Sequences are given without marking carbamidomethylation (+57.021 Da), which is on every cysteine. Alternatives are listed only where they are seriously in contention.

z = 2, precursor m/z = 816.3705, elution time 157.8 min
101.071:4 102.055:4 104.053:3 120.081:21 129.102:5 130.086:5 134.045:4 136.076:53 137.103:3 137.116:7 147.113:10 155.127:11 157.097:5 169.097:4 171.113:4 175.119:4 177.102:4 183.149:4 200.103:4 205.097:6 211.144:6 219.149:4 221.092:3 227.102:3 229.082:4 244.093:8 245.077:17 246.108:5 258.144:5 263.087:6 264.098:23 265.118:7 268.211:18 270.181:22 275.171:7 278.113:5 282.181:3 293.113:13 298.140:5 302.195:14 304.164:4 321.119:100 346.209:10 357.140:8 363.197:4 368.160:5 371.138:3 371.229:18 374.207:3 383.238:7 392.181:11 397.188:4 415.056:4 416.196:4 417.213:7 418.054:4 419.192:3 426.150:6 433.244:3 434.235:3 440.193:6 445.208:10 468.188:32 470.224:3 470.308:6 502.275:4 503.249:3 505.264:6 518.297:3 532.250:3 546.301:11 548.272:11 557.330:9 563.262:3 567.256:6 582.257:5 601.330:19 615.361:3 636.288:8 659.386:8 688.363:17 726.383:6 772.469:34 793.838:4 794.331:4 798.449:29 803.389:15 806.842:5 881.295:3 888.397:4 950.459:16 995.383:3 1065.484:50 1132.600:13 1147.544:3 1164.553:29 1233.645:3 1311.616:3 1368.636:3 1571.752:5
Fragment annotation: 321.119 = b3, 136.076 = imm(Y), 1065.484 = y10, 468.188 = b4, 1164.553 = y11, 264.098 = b2, 120.081 = imm(F), 601.330 = y6, 688.363 = y7, 950.459 = y9, 803.389 = y8, 147.113 = y1, 346.209 = y3, 275.171 = y2, 440.193 = a4, 567.256 = b5, 205.097 = internal GF, 258.144 = y2-NH3, 129.102 = y1-H2O, 368.160 = internal YGF, 130.086 = y1-NH3, 304.164 = internal GFV, 177.102 = internal GF-CO, 101.071 = imm(Q), 200.103 = internal AQ, 1311.616 = y12, 221.092 = internal YG, 419.192 = internal GFVD, 1368.636 = y13
Putative peptide: [+43.0058]-GYGFVDFDSPSAAQK
ID confidence: 99%
Mods: carbamylation on the N-terminus
Precursor mass error: +0.1 ppm
Matched intensity: 48%
Organism: Homo sapiens
Observed mass: 1630.726 Da
Order taken from the database: G1-Y2, P10-A12

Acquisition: Source organism: Homo sapiens. Sample details: material: cells; strain: 143B.TK- and its rho0 derivative (mixed); method: SILAC labelling, Q Exactive; silac mix: rho0 cells versus parental 143B.TK- cells. Digestion was done with trypsin. The data were collected using HCD fragmentation.